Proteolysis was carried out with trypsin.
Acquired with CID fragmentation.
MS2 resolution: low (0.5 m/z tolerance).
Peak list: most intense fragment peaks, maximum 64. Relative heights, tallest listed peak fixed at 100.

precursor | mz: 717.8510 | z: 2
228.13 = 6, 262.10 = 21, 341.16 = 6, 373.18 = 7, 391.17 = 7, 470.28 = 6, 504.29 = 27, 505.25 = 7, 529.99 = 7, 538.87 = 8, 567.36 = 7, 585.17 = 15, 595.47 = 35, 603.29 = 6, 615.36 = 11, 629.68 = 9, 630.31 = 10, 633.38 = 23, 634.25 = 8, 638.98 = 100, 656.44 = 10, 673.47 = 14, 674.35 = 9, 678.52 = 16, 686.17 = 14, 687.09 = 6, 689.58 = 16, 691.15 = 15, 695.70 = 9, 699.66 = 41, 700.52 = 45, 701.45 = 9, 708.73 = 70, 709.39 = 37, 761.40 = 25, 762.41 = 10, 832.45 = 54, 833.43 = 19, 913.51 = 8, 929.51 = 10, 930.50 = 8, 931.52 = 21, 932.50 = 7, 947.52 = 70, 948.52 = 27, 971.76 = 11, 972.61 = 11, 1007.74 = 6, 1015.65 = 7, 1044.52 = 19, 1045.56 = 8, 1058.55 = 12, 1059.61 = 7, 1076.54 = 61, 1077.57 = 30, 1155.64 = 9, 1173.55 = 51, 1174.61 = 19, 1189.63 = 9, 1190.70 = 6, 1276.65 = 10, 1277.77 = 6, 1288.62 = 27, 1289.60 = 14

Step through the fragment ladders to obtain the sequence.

The precursor has m/z 717.8510 and charge 2+, which gives a neutral mass of 1433.687 Da.

The y ladder begins at 19.018 (water plus a proton) and is read from the C-terminus:
y2 262.10: +243.08 = perhaps D + K/Q, or E + N, or G + W, or R + S (order unknown)
y3 391.17: +129.07 = E
y4 504.29: +113.12 = L/I
y5 633.38: +129.09 = E
y6 761.40: +128.02 = K/Q
y7 832.45: +71.05 = A
y8 947.52: +115.07 = D
y9 1076.54: +129.02 = E
y10 1189.63: +113.09 = L/I
y11 1276.65: +87.02 = S
Mass difference, last y ion to MH+: 158.04 = perhaps A + S, or G + T (order unknown)

From the N-terminus, the b series, with one proton (1.007) as its origin:
b ion 603.29: +602.28 = an open gap
b ion 674.35: +71.06 = A
b ion 931.52: +257.17 = perhaps A + W, or E + K/Q, or R + T (order unknown)
b ion 1044.52: +113.00 = L/I
b ion 1173.55: +129.03 = E
b ion 1288.62: +115.07 = D
Gap between the last b ion and the whole peptide (MH+, less water): 128.06 = K/Q

What the steps support is <gap 158.04>SLEDA(K/Q)ELED(K/Q); they leave the rest open. Each L may be isoleucine.

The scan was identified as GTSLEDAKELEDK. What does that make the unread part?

Gap 158.04 -> GT (158.069)
Calculated mass 1433.689 Da; observed 1433.687 Da.

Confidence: near certain, 99%
Fragment assignments: 262.10 (y2); 391.17 (y3); 504.29 (y4); 633.38 (y5); 761.40 (y6); 832.45 (y7); 947.52 (y8); 1076.54 (y9); 538.87 (y9^2+); 1189.63 (y10); 595.47 (y10^2+); 1276.65 (y11); 638.98 (y11^2+); 689.58 (y12^2+); 603.29 (b6); 674.35 (b7); 931.52 (b9); 1044.52 (b10); 1173.55 (b11); 1288.62 (b12); 373.18 (y3-18); 615.36 (y5-18); 929.51 (y8-18); 1058.55 (y9-18); 228.13 (b3-18); 341.16 (b4-18); 470.28 (b5-18); 913.51 (b9-18); 1155.64 (b11-18); 708.73 (precursor-18^2+); 505.25 (y4 M+1); 634.25 (y5 M+1); 762.41 (y6 M+1); 833.43 (y7 M+1); 932.50 (b9 M+1); 948.52 (y8 M+1); 1045.56 (b10 M+1); 1059.61 (y9-18 M+1); 1077.57 (y9 M+1); 1174.61 (b11 M+1); 1190.70 (y10 M+1); 1277.77 (y11 M+1); 1289.60 (b12 M+1)